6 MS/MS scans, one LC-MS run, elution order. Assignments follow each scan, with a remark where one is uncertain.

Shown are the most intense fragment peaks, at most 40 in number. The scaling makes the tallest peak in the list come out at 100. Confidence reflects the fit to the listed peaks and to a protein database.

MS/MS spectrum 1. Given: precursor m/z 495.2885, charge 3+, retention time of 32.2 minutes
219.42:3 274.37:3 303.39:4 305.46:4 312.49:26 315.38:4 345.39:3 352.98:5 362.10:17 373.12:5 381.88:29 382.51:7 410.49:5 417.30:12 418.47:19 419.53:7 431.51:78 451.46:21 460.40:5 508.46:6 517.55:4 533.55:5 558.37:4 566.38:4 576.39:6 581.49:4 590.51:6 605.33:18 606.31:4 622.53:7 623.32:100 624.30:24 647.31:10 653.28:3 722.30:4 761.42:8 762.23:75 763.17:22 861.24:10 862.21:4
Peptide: (itraq8)-LASADVN(deam)GK(itraq8)
Reliability: 98%
Mods: an iTRAQ 8-plex tag on the N-terminus, deamidation on N7 and an iTRAQ 8-plex tag on K9 | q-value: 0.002 | Order not shown by the fragments: A2-S3, N7-G8
Assignments: y1 at 451.46, y3 at 623.32, y3(2+) at 312.49, y4 at 722.30, y4(2+) at 362.10, b1 at 418.47, b3 at 576.39, b4 at 647.31, b5 at 762.23, b5(2+) at 381.88, b6 at 861.24, b6(2+) at 431.51, y3-18 at 605.33, b3-18 at 558.37, b1+i at 419.53, y3+i at 624.30, b5+i at 763.17, b6+i at 862.21

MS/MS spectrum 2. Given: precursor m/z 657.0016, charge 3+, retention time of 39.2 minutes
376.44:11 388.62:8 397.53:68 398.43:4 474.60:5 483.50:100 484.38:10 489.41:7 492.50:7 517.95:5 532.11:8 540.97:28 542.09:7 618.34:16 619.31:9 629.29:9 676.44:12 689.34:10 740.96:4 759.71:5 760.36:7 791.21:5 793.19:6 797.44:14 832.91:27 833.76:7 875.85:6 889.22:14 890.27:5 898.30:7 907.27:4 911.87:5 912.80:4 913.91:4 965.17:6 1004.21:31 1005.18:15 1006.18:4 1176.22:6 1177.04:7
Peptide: (itraq8)-AIEAAEN(deam)GDFSEVRR
Reliability: 99%
Mods: an iTRAQ 8-plex tag on the N-terminus and deamidation on N7 | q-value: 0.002 | Order not shown by the fragments: G8-D9, F10-R15
Assignments: y6 at 793.19, y6(2+) at 397.53, y8(2+) at 483.50, y9(2+) at 540.97, y12(2+) at 676.44, y13(2+) at 740.96, y14(2+) at 797.44, b1 at 376.44, b2 at 489.41, b3 at 618.34, b4 at 689.34, b5 at 760.36, b7 at 1004.21, y5-17 at 629.29, b14-18(2+) or b6 at 889.22, b7+i at 1005.18

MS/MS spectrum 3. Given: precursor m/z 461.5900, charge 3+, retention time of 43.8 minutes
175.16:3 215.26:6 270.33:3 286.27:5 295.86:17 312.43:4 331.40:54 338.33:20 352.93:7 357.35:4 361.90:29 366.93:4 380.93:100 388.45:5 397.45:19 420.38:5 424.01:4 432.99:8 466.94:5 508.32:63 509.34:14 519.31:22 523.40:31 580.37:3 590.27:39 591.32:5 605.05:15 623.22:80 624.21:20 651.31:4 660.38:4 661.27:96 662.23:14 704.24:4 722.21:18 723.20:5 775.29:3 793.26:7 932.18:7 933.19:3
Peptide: (itraq8)-DVAAVN(deam)GLYR
Reliability: 98%
Mods: an iTRAQ 8-plex tag on the N-terminus and deamidation on N6 | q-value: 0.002 | Order not shown by the fragments: D1-V2
Assignments: y1 at 175.16, y2 at 338.33, y4 at 508.32, y5 at 623.22, y6 at 722.21, y6(2+) at 361.90, y7 at 793.26, y7(2+) at 397.45, y8(2+) at 432.99, b2 at 519.31, b3 at 590.27, b3(2+) at 295.86, b4 at 661.27, b4(2+) at 331.40, b5(2+) at 380.93, b7(2+) at 466.94, b8(2+) at 523.40, b9(2+) at 605.05, y4+i at 509.34, b3+i at 591.32, y5+i at 624.21, b4+i at 662.23, y6+i at 723.20

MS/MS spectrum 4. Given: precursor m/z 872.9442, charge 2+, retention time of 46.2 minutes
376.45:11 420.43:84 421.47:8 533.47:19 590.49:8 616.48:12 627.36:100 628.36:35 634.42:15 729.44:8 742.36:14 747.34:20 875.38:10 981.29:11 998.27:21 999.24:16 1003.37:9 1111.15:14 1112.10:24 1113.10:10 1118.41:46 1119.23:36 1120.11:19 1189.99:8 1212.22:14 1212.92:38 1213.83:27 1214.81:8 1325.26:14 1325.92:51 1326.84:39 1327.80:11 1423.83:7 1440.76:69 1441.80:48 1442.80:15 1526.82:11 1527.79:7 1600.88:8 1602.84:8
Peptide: (itraq8)-DITLQQDAYW(diox)R
Reliability: 85%
Competing matches: none of these, probability 15%
Mods: an iTRAQ 8-plex tag on the N-terminus and dioxidation on W10 | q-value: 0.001 | Order not shown by the fragments: A8-R11
Assignments: y4 at 627.36, y5 at 742.36, y7 at 998.27, y9 at 1212.92, y10 at 1325.92, b1 at 420.43, b2 at 533.47, b3 at 634.42, b4 at 747.34, b5 at 875.38, b6 at 1003.37, b7 at 1118.41, b3-18 at 616.48, b4-18 at 729.44, b1+i at 421.47, y4+i at 628.36, y7+i at 999.24, b7+i at 1119.23, y9+i at 1213.83, y10+i at 1326.84

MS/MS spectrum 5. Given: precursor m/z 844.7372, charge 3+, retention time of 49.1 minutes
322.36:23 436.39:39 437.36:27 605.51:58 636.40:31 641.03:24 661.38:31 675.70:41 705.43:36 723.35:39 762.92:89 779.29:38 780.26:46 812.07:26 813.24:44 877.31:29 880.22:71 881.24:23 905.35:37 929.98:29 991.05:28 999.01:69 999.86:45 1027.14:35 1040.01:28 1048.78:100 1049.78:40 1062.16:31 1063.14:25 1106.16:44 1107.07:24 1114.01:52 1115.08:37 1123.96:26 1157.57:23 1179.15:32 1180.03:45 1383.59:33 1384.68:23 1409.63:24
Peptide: (itraq8)-AM(ox)LSGPGQFAENETNEVN(deam)FR
Reliability: 90%
Competing matches: (itraq8)-AM(ox)LSGPGQFAENETN(deam)EVNFR, probability 5%
The site of the modification is ambiguous.
Mods: an iTRAQ 8-plex tag on the N-terminus, oxidation on M2 and deamidation on N18 | Order not shown by the fragments: A1-L3, P6-A10, N12-E13, N15-E16
Assignments, assuming the first: y2 at 322.36, y6 at 779.29, y7 at 880.22, y16(2+) at 905.35, b3 at 636.40, b4 at 723.35, b5 at 780.26, b10(2+) at 641.03, b11 at 1409.63, b11(2+) at 705.43, b16(2+) at 999.01, b17(2+) at 1048.78, b18(2+) at 1106.16, b19(2+) at 1180.03, b6 or b14(2+) at 877.31, y7+i at 881.24

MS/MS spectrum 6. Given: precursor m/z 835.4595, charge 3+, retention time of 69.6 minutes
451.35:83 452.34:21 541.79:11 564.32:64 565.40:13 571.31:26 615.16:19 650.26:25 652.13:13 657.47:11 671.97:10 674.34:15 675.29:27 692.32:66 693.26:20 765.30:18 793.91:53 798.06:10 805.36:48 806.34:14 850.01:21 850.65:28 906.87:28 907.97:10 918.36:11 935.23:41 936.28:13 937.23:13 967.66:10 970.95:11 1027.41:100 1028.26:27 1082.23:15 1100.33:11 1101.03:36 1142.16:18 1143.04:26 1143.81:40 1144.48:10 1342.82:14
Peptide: (itraq8)-M(ox)VVDAVM(diox)MLDELLQLK(itraq8)
Reliability: 40%
Competing matches: (itraq8)-M(ox)VVDAVMM(diox)LDELLQLK(itraq8), probability 40%; (itraq8)-MVVDAVM(diox)M(ox)LDELLQLK(itraq8), probability 5%
The site of the modification is ambiguous.
Assignments, assuming the first: y1 at 451.35, y2 at 564.32, y3 at 692.32, y4 at 805.36, y5 at 918.36, b3 at 650.26, b4 at 765.30, b6 at 935.23, b8(2+) at 615.16, b9(2+) at 671.97, b11(2+) at 793.91, b12(2+) at 850.65, b13(2+) at 906.87, b14(2+) at 970.95, y3-18 at 674.34, y3-17 at 675.29, y7-18 at 1144.48, b15(2+) or y15(2+) at 1027.41, y1+i at 452.34, y2+i at 565.40, y3+i at 693.26, y4+i at 806.34, b6+i at 936.28

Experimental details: Sample origin: Rattus rattus. Conditions of this sample: material: INS-1E insulinoma cells; strain: INS-1E. Digest: trypsin. Instrument and fragmentation method: LTQ Orbitrap Velos, CID. MS2 resolution: low (0.5 m/z tolerance).